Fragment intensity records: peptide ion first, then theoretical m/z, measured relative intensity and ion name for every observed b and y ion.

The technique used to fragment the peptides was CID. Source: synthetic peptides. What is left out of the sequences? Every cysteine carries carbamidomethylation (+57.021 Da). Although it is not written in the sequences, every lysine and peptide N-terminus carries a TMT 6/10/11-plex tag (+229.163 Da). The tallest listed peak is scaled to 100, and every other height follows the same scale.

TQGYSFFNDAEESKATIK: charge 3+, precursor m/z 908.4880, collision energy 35
717.93;100.00 <y9 2+>
1289.60;41.99 <b9>
1133.09;28.00 <y16 2+>
1174.57;26.00 <b8>
1023.05;25.00 <y14 2+>
1032.01;23.00 <b14 2+>
376.28;22.00 <y1>
617.89;20.00 <y7 2+>
1118.05;20.00 <b16 2+>
1067.53;18.99 <b15 2+>
553.37;18.01 <y6 2+>
661.44;17.00 <y4>
679.36;13.00 <b4>
1104.58;12.00 <y15 2+>
766.39;10.00 <b5>
775.45;10.00 <y10 2+>
832.47;10.00 <y11 2+>
1105.73;10.00 <y6>
1618.72;10.00 <b12>
1018.70;9.00 <y5>
459.28;8.00 <b2>
590.41;8.00 <y3>
682.41;7.00 <y8 2+>
1197.12;7.00 <y17 2+>
489.36;6.00 <y2>
331.22;5.00 <b1>
913.46;5.00 <b6>
979.54;5.00 <y13 2+>
1060.53;5.00 <b7>
1360.64;5.00 <b10>
1434.86;5.00 <y9>
1489.68;5.00 <b11>
516.30;4.00 <b3>
509.85;3.00 <y5 2+>
1234.78;3.00 <y7>
1549.88;1.00 <y10>
1663.93;1.00 <y11>

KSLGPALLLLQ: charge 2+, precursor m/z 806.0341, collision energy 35
676.46;100.00 <b9 2+>
733.00;70.02 <b10 2+>
619.92;60.99 <b8 2+>
563.37;21.00 <b7 2+>
506.83;5.00 <b6 2+>
1125.74;3.00 <b7>
787.54;2.00 <b3>
844.57;2.00 <b4>
1238.82;2.00 <b8>
587.43;1.00 <b1>
1012.66;1.00 <b6>
1351.91;1.00 <b9>

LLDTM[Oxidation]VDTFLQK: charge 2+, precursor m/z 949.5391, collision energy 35
918.52;100.00 <b6>
571.37;8.00 <b3>
865.53;5.00 <y5>
1327.71;3.00 <y9>
1033.54;2.00 <b7>
343.25;1.00 <b1>
376.28;1.00 <y1>
456.34;1.00 <b2>
504.33;1.00 <y2>
617.42;1.00 <y3>
980.56;1.00 <y6>

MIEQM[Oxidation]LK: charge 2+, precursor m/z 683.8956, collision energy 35
603.34;100.00 <b3>
361.21;77.00 <b1>
376.28;66.02 <y1>
474.29;62.01 <b2>
1006.58;48.00 <y6>
764.45;47.00 <y4>
893.50;47.00 <y5>
731.40;42.99 <b4>
489.36;41.99 <y2>
991.52;27.00 <b6>
878.43;21.00 <b5>
636.40;18.99 <y3>
447.25;3.00 <y5 2+>

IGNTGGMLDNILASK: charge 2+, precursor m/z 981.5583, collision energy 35
874.56;100.00 <y6>
1088.56;100.00 <b9>
534.34;32.01 <y3>
647.43;31.01 <y4>
463.31;29.00 <y2>
1428.77;28.00 <b12>
860.45;26.00 <b7>
1315.69;25.00 <b11>
1499.81;25.00 <b13>
1619.86;25.00 <y14>
1202.60;18.99 <b10>
1347.75;18.99 <y11>
1102.67;15.00 <y8>
376.28;14.00 <y1>
514.32;13.00 <b3>
989.58;13.00 <y7>
615.37;11.00 <b4>
729.41;11.00 <b6>
1448.80;10.00 <y12>
343.25;9.00 <b1>
760.51;9.00 <y5>
973.53;9.00 <b8>
1290.73;9.00 <y10>
1586.84;9.00 <b14>
672.39;8.00 <b5>
1233.71;5.00 <y9>
400.28;4.00 <b2>
1562.84;4.00 <y13>
810.43;1.00 <y14 2+>

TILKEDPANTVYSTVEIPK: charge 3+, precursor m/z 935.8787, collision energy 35
579.86;100.00 <b6 2+>
473.33;79.00 <y2>
1110.61;77.98 <b16 2+>
1167.15;60.01 <b17 2+>
902.52;47.00 <b12 2+>
820.98;41.99 <b11 2+>
715.46;37.99 <y4>
1046.09;35.01 <b15 2+>
1165.67;18.99 <y8>
771.45;17.00 <b10 2+>
1002.60;17.00 <y7>
1158.71;17.00 <b6>
814.52;16.00 <y5>
376.28;15.00 <y1>
720.93;15.00 <b9 2+>
1647.92;15.00 <y13>
586.41;13.00 <y3>
915.57;11.00 <y6>
881.97;10.00 <y14 2+>
946.03;9.00 <b13 2+>
996.56;9.00 <b14 2+>
914.64;8.00 <b4>
1215.68;7.00 <b18 2+>
522.35;6.00 <b5 2+>
1043.69;4.00 <b5>
1640.96;4.00 <b11>
663.91;3.00 <b8 2+>
1125.13;3.00 <y16 2+>
1365.78;3.00 <y10>
331.22;2.00 <b1>
444.30;2.00 <b2>
458.29;2.00 <y6 2+>
775.93;2.00 <y12 2+>
1238.21;2.00 <y18 2+>
1264.73;2.00 <y9>
1326.80;2.00 <b8>
557.39;1.00 <b3>
628.39;1.00 <b7 2+>
632.87;1.00 <y9 2+>
683.39;1.00 <y10 2+>
824.46;1.00 <y13 2+>
946.50;1.00 <y15 2+>
1440.85;1.00 <b9>
1891.98;1.00 <y15>